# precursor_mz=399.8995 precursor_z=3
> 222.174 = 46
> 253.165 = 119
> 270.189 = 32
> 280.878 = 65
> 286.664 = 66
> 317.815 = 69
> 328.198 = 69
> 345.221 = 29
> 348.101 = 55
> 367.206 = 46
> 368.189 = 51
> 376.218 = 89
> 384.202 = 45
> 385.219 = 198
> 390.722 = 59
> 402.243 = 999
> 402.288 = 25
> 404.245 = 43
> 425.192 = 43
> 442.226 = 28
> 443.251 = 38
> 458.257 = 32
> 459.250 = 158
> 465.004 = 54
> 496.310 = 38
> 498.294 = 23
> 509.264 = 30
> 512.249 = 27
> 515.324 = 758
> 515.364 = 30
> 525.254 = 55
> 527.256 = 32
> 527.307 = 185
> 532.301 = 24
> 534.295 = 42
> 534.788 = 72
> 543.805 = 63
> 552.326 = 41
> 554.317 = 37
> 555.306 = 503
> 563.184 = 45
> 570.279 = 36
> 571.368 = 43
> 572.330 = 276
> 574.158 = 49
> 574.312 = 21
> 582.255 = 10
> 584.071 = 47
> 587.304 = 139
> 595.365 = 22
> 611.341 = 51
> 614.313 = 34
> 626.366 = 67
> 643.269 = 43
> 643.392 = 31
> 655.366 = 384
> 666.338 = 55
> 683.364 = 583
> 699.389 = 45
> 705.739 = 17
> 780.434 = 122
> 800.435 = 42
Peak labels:
mz,ion
345.221,y(3)
402.243,y(4)
515.324,y(5)
643.392,y(6)
270.189,b(2)
498.294,b(4)
555.306,b(5)
683.364,b(6)
328.198,y(3)-17
385.219,y(4)-17
626.366,y(6)-17
780.434,y(8)-17
390.722,y(8)-17^2
534.295,y(10)-17^2
253.165,b(2)-17
384.202,b(3)-17
666.338,b(6)-17
527.307,a(5)
655.366,a(6)
Peptide call: IRMPGQIGGLR, almost certain, 99%
Modified residues: none
Theoretical neutral mass: 1196.6812 Da
Precursor mass error: -3.8 ppm
Cleavages seen: 6 of 10
Source protein: Minor tail protein (23, Q9B098)
Location: 257-267
Protein's organism: Mycobacterium phage
Measured neutral mass: 1196.677 Da

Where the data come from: The sample was sourced from Mycobacterium phage Bxb1. Recorded for this sample: material: purified phage particles; extract: SDS lysate, S-trap tryptic digest. Digest: trypsin. The data come from timsTOF Pro 2.